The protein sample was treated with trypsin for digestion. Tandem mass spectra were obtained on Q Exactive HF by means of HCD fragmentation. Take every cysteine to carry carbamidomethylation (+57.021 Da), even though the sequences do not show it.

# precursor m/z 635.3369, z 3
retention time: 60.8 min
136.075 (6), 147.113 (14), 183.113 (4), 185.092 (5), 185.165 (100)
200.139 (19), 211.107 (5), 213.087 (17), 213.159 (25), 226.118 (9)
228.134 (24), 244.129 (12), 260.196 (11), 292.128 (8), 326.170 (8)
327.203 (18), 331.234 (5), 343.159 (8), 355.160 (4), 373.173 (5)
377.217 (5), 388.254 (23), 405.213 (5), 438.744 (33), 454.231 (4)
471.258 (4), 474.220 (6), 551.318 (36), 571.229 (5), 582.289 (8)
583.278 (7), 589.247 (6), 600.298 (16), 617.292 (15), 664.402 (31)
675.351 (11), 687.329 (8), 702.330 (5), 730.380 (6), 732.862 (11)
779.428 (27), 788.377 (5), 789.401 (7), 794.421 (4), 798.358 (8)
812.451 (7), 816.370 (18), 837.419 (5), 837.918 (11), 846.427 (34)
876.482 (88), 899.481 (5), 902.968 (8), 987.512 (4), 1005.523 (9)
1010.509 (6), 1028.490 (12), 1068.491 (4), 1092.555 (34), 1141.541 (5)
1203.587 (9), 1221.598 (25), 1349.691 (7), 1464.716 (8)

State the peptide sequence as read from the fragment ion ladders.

The neutral mass calculated from the precursor m/z 635.3369 and charge 3+ is 1902.989 Da.

y ions, from the C-terminus, starting at water plus a proton (19.018):
y1 147.113: +128.095 = K
y2 260.196: +113.083 = L/I
y3 331.234: +71.038 = A
y4 388.254: +57.020 = G
y5 551.318: +163.064 = Y
y6 664.402: +113.084 = L/I
y7 779.428: +115.026 = D
y8 876.482: +97.054 = P
y9 1005.523: +129.041 = E
y10 1092.555: +87.032 = S
y11 1221.598: +129.043 = E
y12 1349.691: +128.093 = K
y13 1464.716: +115.025 = D
MH+ minus the last y ion: 439.28 = a gap, not read here

The b ions, taken from the N-terminus, build up from a proton (1.007):
b2 213.159: +212.152 = maybe L/I + V; order not shown
b3 327.203: +114.044 = N
b? 812.451: +485.248 = a gap, not read here
b? 899.481: +87.030 = S

The complement of y 1464.716 lies 113.08 from b 327.203: L/I

From these steps alone: [212.152]NLDKESEPDLYGALK. L is written for L/I.

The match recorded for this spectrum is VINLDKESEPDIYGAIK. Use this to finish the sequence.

- VI: calculated 212.152, observed 212.152
The whole peptide comes to 1902.994 Da, against 1902.989 measured.

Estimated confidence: 99%
Fragment annotation:
185.17,a2
876.48,y8
551.32,y5
1092.56,y10
846.43,y15^2
438.74,y8^2
664.40,y6
779.43,y7
213.16,b2
1221.60,y11
228.13,internal IN
388.25,y4
200.14,internal IN-28
327.20,b3
213.09,internal PD
617.29,internal PDIYGA
147.11,y1
244.13,internal DK
732.86,y13^2
675.35,y12^2
260.20,y2
837.92,y15-17^2
1005.52,y9
1203.59,y11-18
292.13,internal YGA
1464.72,y13
343.16,internal NLD
902.97,y16^2
326.17,internal PDI
789.40,y14^2
1349.69,y12
812.45,b7
136.08,imm(Y)
474.22,internal KESE
1010.51,b9-18
899.48,b8
837.42,y15-18^2
405.21,internal IYGA
373.17,internal DKE
185.09,internal PD-28
331.23,y3
471.26,internal NLDK
355.16,internal DKE-18
987.51,y9-18